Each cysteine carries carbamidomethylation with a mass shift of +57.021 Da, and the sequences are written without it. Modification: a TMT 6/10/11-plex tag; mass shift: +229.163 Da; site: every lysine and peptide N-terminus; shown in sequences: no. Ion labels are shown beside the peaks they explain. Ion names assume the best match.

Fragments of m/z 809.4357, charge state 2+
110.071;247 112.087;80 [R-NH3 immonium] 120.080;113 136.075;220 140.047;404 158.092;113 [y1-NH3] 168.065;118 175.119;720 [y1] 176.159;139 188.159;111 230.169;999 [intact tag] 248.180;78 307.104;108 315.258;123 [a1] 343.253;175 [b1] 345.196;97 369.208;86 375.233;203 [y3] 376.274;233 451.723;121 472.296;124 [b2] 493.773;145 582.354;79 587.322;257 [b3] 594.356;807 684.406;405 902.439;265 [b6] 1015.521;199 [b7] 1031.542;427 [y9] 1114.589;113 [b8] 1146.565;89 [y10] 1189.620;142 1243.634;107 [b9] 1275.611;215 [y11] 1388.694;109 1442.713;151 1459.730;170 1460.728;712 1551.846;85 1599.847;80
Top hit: LEDSNNLVESLR (prob. 99%)
Elemental formula: C65[13C]4H117N18[15N]O25; Calculated monoisotopic mass: 1616.8573 Da; Precursor error: -0.3 ppm; Protein: Myosin motor domain-containing protein (NEMVEDRAFT_v1g60683, A7RUF8); Precursor neutral mass: 1616.857 Da; Residues the ladder does not order: S4-N6, S10-L11

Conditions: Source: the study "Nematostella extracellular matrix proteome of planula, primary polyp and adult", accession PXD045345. Species: Nematostella vectensis. The sample: material: decellularized mesoglea (extracellular matrix). The sample was digested using trypsin. Measured on Q Exactive.